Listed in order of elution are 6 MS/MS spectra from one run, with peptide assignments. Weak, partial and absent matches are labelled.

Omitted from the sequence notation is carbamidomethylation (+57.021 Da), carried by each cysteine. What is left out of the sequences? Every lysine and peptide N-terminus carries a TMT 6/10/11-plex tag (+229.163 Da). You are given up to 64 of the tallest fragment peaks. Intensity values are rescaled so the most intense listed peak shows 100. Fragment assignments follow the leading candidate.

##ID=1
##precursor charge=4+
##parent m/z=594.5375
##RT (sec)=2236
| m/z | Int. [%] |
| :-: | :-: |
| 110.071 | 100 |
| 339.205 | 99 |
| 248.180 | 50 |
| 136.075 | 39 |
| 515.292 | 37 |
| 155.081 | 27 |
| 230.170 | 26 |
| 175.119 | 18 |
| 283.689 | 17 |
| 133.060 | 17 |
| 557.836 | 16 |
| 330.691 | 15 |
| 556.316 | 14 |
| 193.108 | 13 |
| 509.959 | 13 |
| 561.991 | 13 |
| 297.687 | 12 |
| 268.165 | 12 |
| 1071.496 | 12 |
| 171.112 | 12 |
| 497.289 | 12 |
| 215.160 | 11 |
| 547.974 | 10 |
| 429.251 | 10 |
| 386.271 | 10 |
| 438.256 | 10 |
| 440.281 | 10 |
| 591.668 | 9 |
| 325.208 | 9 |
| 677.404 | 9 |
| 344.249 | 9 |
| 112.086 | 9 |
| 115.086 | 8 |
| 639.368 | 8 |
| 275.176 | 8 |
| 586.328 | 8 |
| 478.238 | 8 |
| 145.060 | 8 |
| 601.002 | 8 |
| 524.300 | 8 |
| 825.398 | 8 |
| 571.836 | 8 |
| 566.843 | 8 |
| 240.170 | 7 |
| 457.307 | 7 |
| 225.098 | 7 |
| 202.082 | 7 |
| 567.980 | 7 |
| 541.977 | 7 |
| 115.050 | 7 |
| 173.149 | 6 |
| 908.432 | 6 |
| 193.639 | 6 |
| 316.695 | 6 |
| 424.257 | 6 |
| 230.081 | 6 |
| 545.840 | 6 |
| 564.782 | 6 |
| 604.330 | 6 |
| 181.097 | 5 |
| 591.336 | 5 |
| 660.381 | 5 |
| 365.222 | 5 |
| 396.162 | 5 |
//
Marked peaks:
H immonium: 110.07
R-NH3 immonium: 112.09
y2-H2O: 115.05
y2: 133.06
Y immonium: 136.08
internal-SG: 145.06
internal-PG: 155.08
internal-GI: 171.11
b1²⁺: 193.64
internal-SGG: 202.08
internal-HS: 225.10
cleaved tag: 230.17
internal-PGI: 268.17
b3²⁺: 297.69
b4-H3PO4²⁺: 339.21
b1: 386.27
y5-H2O: 396.16
b6-H3PO4²⁺: 438.26
b2-NH3: 440.28
b2: 457.31
b6-H2O²⁺: 478.24
b8-H3PO4²⁺: 515.29
b9-H3PO4²⁺: 571.84
b4-H3PO4: 677.40
y9: 825.40
y10-CH4SO: 908.43
y11-CH4SO: 1071.50
Shortlist:
* RAHT[Phospho]PTPGIYM[Oxidation]GRPTHSGGG: 0.45

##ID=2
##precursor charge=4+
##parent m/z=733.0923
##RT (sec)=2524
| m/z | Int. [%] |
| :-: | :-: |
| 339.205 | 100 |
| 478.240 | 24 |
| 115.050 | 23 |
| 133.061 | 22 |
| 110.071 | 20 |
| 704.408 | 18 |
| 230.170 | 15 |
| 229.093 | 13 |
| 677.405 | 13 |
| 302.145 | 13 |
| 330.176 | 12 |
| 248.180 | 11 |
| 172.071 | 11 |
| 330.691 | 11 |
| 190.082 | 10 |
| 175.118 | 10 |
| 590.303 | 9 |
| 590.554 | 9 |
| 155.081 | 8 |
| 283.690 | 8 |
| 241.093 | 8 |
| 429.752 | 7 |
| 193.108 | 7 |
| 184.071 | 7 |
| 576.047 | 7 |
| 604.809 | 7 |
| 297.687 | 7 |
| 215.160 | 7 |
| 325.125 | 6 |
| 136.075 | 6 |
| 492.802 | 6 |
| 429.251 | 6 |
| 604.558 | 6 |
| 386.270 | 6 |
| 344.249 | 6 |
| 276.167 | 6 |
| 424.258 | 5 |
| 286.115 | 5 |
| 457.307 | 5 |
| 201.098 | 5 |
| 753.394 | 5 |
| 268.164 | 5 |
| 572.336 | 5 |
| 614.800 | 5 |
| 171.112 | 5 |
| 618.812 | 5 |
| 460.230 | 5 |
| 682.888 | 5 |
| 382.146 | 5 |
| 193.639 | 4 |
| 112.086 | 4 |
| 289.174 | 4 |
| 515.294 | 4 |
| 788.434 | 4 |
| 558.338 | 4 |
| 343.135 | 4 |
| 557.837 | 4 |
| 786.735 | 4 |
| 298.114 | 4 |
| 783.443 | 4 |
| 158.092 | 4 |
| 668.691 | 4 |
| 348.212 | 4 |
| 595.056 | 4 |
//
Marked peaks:
H immonium: 110.07
R-NH3 immonium: 112.09
y2-H2O: 115.05
y2: 133.06
Y immonium: 136.08
y3-H2O: 172.07
y3: 190.08
b1²⁺: 193.64
y4-H2O: 229.09
cleaved tag: 230.17
internal-PGI: 268.16
b3-NH3²⁺: 289.17
b3²⁺: 297.69
b4-H3PO4²⁺: 339.21
b1: 386.27
b2: 457.31
b6-H2O²⁺: 478.24
b8-H3PO4²⁺: 515.29
b4-H3PO4: 677.41
Shortlist:
* RAHT[Phospho]PTPGIYMGRPTHSGGGGGGGGGGGGG: 0.55

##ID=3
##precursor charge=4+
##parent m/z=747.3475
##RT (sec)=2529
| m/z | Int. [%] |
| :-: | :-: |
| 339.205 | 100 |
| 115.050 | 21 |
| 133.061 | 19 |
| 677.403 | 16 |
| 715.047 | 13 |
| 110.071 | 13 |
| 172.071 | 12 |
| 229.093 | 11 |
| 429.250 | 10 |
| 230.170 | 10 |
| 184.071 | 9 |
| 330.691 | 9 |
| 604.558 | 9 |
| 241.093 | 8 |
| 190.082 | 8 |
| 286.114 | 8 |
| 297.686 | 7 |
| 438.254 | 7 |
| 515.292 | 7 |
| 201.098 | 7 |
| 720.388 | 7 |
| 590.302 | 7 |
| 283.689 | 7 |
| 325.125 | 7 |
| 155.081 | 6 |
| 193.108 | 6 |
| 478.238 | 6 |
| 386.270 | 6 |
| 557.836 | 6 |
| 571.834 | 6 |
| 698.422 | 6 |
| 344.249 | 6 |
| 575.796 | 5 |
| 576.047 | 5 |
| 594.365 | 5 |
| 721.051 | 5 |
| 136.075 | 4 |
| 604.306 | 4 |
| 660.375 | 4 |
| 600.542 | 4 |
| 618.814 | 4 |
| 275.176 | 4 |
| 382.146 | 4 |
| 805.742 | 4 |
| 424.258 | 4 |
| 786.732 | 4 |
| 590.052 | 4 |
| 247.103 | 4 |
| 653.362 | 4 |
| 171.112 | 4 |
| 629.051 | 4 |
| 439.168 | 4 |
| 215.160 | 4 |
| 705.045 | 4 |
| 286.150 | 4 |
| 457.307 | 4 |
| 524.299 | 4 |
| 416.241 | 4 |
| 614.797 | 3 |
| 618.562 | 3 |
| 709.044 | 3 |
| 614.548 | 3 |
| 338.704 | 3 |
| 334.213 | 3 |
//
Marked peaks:
H immonium: 110.07
y2-H2O: 115.05
y2: 133.06
Y immonium: 136.08
internal-PG: 155.08
internal-GI: 171.11
y3-H2O: 172.07
y3: 190.08
y4-H2O: 229.09
cleaved tag: 230.17
y4: 247.10
b3²⁺: 297.69
b4-H3PO4²⁺: 339.21
b1: 386.27
b6-H3PO4²⁺: 438.25
b2: 457.31
b6-H2O²⁺: 478.24
b8-H3PO4²⁺: 515.29
b9-H3PO4²⁺: 571.83
b3: 594.37
b10-H3PO4²⁺: 653.36
b4-H3PO4: 677.40
Shortlist:
* RAHT[Phospho]PTPGIYMGRPTHSGGGGGGGGGGGGGG: 0.85
Formula: C117[13C]4H190N42[15N]O42PS
Error: -0.2 ppm
Share of listed intensity explained: 55%
Protein match: Transformer-2 protein homolog alpha (TRA2A, Q13595)

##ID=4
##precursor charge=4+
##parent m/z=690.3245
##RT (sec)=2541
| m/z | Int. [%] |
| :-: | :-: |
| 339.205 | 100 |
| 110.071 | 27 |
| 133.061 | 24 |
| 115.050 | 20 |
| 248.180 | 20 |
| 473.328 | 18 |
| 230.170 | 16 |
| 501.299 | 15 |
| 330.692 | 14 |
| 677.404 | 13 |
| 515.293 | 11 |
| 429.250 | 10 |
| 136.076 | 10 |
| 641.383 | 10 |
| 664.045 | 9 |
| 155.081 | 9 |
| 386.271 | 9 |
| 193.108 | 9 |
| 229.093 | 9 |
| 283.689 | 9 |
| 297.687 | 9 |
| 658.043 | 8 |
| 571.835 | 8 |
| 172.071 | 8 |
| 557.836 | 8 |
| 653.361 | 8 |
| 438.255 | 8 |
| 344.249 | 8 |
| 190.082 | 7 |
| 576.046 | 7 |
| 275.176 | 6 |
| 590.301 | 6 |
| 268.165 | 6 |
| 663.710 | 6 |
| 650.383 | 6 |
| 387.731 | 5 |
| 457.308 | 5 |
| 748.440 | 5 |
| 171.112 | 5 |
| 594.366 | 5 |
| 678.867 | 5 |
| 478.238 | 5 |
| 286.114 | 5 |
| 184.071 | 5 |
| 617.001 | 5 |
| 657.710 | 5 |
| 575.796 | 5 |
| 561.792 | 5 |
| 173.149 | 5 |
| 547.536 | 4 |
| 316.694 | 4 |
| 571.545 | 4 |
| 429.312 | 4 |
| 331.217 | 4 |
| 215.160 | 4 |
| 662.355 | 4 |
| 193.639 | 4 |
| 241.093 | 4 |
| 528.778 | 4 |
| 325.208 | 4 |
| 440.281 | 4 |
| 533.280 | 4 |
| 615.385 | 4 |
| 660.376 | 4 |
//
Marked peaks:
H immonium: 110.07
y2-H2O: 115.05
y2: 133.06
Y immonium: 136.08
internal-PG: 155.08
internal-GI: 171.11
y3-H2O: 172.07
y3: 190.08
b1²⁺: 193.64
y4-H2O: 229.09
cleaved tag: 230.17
internal-PGI: 268.17
b3²⁺: 297.69
b4-H3PO4²⁺: 339.21
b1: 386.27
b5-H3PO4²⁺: 387.73
a2: 429.31
b6-H3PO4²⁺: 438.26
b2-NH3: 440.28
b2: 457.31
b6-H2O²⁺: 478.24
b8-H3PO4²⁺: 515.29
b9-H3PO4²⁺: 571.84
b3: 594.37
b10-H3PO4²⁺: 653.36
b4-H3PO4: 677.40
Shortlist:
* RAHT[Phospho]PTPGIYMGRPTHSGGGGGGGGGG: 0.50

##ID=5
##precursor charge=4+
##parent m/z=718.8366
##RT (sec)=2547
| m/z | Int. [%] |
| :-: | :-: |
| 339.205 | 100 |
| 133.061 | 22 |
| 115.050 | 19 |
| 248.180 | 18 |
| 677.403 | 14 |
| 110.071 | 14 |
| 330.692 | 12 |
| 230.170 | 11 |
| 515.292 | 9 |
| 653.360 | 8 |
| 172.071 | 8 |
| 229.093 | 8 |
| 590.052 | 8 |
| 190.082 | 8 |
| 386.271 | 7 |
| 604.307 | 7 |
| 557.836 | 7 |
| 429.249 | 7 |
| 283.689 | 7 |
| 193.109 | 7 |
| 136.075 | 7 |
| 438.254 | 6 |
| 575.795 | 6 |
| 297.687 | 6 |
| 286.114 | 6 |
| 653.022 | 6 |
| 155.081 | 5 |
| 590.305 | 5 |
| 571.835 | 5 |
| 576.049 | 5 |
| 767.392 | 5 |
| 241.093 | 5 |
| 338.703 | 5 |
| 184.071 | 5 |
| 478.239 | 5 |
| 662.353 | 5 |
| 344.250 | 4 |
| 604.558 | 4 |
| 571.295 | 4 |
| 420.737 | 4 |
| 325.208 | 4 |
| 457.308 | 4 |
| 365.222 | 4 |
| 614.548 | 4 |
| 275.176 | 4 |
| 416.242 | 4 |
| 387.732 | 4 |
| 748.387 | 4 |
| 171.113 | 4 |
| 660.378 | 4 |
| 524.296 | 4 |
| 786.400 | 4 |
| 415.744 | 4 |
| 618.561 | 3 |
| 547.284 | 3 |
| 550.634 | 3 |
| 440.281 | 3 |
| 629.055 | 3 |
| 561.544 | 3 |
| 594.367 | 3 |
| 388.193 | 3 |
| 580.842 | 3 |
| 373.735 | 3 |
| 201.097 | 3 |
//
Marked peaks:
H immonium: 110.07
y2-H2O: 115.05
y2: 133.06
Y immonium: 136.08
internal-PG: 155.08
internal-GI: 171.11
y3-H2O: 172.07
y3: 190.08
y4-H2O: 229.09
cleaved tag: 230.17
b3²⁺: 297.69
b4-H3PO4²⁺: 339.21
b1: 386.27
b5-H3PO4²⁺: 387.73
b4²⁺: 388.19
b6-H3PO4²⁺: 438.25
b2-NH3: 440.28
b2: 457.31
b6-H2O²⁺: 478.24
b8-H3PO4²⁺: 515.29
b9-H3PO4²⁺: 571.84
b3: 594.37
b10-H3PO4²⁺: 653.36
b4-H3PO4: 677.40
Shortlist:
* RAHT[Phospho]PTPGIYMGRPTHSGGGGGGGGGGGG: 0.85
Formula: C113[13C]4H184N40[15N]O40PS
Error: -0.5 ppm
Share of listed intensity explained: 58%
Protein match: Transformer-2 protein homolog alpha (TRA2A, Q13595)

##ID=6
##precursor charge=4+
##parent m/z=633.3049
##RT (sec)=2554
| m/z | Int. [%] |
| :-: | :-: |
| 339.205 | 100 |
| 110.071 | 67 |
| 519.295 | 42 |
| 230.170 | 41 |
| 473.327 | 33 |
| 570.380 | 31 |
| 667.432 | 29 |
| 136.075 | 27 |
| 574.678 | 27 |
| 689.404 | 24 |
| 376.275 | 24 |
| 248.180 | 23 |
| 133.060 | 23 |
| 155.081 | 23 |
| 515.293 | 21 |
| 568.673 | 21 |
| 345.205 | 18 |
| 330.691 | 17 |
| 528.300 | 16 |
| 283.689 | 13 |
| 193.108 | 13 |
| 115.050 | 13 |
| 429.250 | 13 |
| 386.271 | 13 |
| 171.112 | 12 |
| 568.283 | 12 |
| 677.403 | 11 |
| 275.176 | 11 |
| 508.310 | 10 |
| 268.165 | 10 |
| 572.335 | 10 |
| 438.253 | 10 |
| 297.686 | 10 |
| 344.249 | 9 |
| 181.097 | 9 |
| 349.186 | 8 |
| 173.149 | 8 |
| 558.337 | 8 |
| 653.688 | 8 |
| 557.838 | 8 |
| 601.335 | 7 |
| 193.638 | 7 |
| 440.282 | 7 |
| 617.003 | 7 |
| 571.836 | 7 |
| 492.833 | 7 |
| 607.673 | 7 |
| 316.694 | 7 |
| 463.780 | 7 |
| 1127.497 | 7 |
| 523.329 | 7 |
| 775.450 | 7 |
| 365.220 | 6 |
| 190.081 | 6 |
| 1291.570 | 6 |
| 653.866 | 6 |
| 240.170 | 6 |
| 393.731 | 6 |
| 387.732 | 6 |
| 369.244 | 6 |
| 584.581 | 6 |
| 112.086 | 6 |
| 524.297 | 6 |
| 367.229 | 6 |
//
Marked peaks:
H immonium: 110.07
R-NH3 immonium: 112.09
y2-H2O: 115.05
y2: 133.06
Y immonium: 136.08
y3: 190.08
b1²⁺: 193.64
cleaved tag: 230.17
internal-PGI: 268.17
b3²⁺: 297.69
b4-H3PO4²⁺: 339.21
b1: 386.27
b5-H3PO4²⁺: 387.73
b6-H3PO4²⁺: 438.25
b2-NH3: 440.28
b8-H3PO4²⁺: 515.29
b9-H3PO4²⁺: 571.84
b9-H3PO4²⁺ M+1: 572.34
b4-H3PO4: 677.40
y13: 1127.50
Shortlist:
* RAHT[Phospho]PTPGIYMGRPTHSGGGGGG: 0.65

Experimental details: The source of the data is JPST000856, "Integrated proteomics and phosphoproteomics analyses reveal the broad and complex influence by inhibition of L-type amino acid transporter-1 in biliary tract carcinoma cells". Sample: Homo sapiens. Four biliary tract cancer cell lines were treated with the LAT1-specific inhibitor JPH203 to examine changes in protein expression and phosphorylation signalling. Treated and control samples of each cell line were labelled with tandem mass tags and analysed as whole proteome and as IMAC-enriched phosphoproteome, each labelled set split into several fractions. Sample details: strain: HuCCT1; material: biliary tract cancer cells; extract: IMAC phosphopeptide enrichment. Proteins were proteolysed with trypsin. Measured on Q Exactive.